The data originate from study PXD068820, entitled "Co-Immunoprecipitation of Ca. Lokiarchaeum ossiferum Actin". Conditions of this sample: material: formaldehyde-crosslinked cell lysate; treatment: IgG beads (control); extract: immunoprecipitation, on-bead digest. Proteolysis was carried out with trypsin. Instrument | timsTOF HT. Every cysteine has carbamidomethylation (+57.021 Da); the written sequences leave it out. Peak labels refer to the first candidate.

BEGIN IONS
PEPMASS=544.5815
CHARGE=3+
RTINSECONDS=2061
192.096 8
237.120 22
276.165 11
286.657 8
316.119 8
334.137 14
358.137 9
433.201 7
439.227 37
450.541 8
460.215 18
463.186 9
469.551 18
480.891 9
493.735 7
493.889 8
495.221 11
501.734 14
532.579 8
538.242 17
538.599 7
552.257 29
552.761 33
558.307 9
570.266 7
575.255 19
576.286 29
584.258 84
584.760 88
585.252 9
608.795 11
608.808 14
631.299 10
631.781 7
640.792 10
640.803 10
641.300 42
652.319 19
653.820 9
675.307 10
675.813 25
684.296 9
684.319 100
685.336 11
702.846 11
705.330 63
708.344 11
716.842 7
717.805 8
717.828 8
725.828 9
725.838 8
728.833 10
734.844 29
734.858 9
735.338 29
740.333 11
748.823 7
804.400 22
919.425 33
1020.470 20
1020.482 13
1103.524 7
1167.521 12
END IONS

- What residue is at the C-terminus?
  Arginine, R.

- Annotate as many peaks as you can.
  276.165  y2
439.227  y3
576.286  y4
705.330  y5
804.400  y6
919.425  y7
460.215  y7²⁺
1020.470  y8
1167.521  y9
584.258  y9²⁺
640.803  y10²⁺
684.319  y11²⁺
734.844  y12²⁺
501.734  y8-H2O²⁺
552.257  y9-CH4SO²⁺
575.255  y9-H2O²⁺
652.319  y11-CH4SO²⁺
675.307  y11-H2O²⁺
675.813  y11-NH3²⁺
725.838  y12-H2O²⁺
334.137  b3-H2O
237.120  a2
463.186  int M[+15.9949]TDV
552.761  y9-CH4SO²⁺ isotope
584.760  y9²⁺ isotope
735.338  y12²⁺ isotope

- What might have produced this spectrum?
  YTSIM[+15.9949]TDVEHYTR 0.99

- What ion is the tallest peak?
  The peak at m/z 684.319 belongs to y11²⁺, i.e. the last 11 residues (SIMTDVEHYTR), charge 2+.

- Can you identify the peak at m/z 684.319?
  m/z 684.319 is due to y11²⁺, that is, the last 11 residues (SIMTDVEHYTR), charge 2+.

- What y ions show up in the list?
  y2, y3, y4, y5, y6, y7, y8, y9, y10, y11 and y12.

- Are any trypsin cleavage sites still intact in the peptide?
  Missed cleavages: none.